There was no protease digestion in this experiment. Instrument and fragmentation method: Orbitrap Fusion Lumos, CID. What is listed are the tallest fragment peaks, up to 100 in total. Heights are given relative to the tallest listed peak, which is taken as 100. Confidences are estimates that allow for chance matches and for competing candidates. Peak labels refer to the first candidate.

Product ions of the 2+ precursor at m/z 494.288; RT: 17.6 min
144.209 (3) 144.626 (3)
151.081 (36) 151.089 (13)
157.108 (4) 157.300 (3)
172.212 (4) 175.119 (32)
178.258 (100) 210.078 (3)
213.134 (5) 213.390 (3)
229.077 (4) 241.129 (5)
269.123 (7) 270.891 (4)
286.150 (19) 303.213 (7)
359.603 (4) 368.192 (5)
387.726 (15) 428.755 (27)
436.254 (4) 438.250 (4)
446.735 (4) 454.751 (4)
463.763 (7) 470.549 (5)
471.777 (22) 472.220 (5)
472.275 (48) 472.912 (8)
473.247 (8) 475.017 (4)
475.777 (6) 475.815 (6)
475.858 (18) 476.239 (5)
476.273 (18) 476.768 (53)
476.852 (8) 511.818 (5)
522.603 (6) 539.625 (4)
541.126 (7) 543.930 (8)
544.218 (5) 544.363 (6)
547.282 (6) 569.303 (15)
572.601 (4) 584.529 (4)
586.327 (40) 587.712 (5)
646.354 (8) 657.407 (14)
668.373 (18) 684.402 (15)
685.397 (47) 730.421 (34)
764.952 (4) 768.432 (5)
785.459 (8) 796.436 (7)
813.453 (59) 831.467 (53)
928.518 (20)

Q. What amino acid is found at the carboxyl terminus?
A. Arginine, R.

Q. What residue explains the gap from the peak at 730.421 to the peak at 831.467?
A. The observed gap, 101.046, agrees with the residue mass of threonine (T), 101.048.

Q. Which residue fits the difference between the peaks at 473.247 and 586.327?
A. With a residue mass of 113.084, leucine or isoleucine (L/I) matches the gap of 113.080.

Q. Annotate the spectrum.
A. 175.119 [y1], 730.421 [y7], 831.467 [y8], 473.247 [b5], 586.327 [b6], 685.397 [b7], 813.453 [b8], 157.108 [y1-H2O], 286.150 [y2-NH3], 241.129 [b2-NH3], 569.303 [b6-NH3], 668.373 [b7-NH3], 796.436 [b8-NH3], 657.407 [a7], 785.459 [a8]

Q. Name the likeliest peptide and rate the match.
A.
#1 RTGSALVQR [99%]